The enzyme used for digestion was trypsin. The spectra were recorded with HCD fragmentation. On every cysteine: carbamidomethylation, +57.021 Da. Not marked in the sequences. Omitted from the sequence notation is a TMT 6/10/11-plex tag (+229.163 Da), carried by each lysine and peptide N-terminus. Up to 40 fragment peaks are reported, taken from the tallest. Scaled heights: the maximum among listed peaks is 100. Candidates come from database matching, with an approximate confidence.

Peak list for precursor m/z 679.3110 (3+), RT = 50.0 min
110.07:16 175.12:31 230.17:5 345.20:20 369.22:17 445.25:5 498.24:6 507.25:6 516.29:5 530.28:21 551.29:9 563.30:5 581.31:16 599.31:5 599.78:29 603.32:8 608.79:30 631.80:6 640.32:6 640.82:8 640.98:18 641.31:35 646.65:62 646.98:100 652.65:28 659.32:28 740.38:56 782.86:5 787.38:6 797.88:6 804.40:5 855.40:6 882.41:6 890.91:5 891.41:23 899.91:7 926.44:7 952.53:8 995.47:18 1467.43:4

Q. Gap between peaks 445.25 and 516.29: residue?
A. Observed difference: 71.04. Matching residue: alanine (A). Residue mass: 71.04.

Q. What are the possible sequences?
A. DGQEQRS[Phospho]ADHSAAQAR - very strong

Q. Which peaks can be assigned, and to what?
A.
646.98 precursor-H3PO4³⁺ 13C
646.65 precursor-H3PO4³⁺
740.38 y7
641.31 b4-H2O
175.12 y1
599.78 b9-H3PO4²⁺
659.32 b4
530.28 b3
345.20 b1
995.47 y10-H3PO4
110.07 immonium H
640.82 y12-H3PO4²⁺ 13C
603.32 y6
926.44 y9
855.40 y8
787.38 b5
640.32 y12-H3PO4²⁺
882.41 b15-H3PO4²⁺
498.24 y10-H3PO4²⁺
230.17 intact tag
782.86 b13-H3PO4²⁺
516.29 y5
445.25 y4